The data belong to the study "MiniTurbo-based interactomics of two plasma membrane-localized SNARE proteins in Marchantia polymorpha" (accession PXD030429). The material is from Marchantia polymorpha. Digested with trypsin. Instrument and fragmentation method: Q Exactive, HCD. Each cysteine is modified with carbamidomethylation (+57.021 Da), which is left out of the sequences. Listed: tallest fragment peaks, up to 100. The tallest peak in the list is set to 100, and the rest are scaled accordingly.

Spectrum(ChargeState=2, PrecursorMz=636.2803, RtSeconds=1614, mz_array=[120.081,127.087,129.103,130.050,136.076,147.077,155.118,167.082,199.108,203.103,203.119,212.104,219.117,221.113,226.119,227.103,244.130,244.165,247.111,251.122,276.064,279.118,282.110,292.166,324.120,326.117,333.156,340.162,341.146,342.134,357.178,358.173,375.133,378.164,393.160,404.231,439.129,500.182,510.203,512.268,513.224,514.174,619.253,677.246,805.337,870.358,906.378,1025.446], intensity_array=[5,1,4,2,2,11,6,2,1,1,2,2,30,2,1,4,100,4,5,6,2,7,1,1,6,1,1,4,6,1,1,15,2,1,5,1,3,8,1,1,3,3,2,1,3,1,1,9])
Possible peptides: unknown
Neutral mass: 1270.546 Da